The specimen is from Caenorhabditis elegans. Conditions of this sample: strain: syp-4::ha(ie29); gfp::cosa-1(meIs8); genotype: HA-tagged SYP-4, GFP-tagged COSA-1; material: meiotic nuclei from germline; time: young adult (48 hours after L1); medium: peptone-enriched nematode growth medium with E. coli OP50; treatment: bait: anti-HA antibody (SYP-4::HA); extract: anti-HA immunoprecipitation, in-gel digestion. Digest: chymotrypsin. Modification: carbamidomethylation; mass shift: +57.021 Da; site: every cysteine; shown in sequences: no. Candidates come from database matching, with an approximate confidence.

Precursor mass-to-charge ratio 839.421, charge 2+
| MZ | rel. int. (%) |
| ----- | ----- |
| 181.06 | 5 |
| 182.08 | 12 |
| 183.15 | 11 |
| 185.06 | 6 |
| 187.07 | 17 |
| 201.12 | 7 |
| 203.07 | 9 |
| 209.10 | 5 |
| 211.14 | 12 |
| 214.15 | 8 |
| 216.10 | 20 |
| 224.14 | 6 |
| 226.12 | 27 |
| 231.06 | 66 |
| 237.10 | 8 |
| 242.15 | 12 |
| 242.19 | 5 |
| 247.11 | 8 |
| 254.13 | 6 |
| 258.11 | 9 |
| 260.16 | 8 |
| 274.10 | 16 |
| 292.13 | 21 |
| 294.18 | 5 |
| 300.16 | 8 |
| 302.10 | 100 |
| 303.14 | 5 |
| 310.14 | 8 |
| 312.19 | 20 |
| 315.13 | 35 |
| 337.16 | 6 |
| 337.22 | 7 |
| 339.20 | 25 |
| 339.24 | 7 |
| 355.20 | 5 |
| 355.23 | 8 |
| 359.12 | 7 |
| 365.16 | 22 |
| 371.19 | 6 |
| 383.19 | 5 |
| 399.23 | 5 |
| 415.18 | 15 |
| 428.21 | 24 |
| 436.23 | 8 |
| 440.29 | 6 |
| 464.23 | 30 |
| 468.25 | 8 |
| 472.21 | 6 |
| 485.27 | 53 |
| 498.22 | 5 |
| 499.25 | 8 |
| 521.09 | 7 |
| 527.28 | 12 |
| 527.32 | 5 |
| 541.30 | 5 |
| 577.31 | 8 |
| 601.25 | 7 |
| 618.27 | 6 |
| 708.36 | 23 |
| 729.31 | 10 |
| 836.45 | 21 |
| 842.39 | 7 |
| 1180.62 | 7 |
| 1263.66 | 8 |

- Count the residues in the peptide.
  Peptide length = 15 residues.

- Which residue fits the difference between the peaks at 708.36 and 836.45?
  The residue mass of lysine (K) is 128.09, which matches the gap of 128.09.

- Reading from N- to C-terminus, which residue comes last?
  Tyrosine, written Y.

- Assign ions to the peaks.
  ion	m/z
y(1)+	182.08
y(2)+	310.14
y(4)+	498.22
y(6)+	708.36
y(7)+	836.45
y(11)+	1263.66
b(2)+	231.06
b(3)+	302.10
b(4)+	415.18
b(5)+	472.21
b(6)+	601.25
b(7)+	729.31
b(8)+	842.39
b(11)+	1180.62
y(2)-H2O+	292.13
a(2)+	203.07
a(3)+	274.10
int. ALG	242.15
int. PIT-H2O	294.18
int. DAL	300.16
int. PIT	312.19
int. GEQ	315.13
int. LKP	339.24
int. EQL	371.19
int. PITS	399.23
int. LGEQ	428.21
int. KPIT	440.29
int. PITSQ	527.28

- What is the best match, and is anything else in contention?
  DDALGEQLKPITSQY
Confidence: 0.99
Next best: none found

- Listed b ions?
  b2, b3, b4, b5, b6, b7, b8 and b11.

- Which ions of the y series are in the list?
  y1, y2, y4, y6, y7 and y11.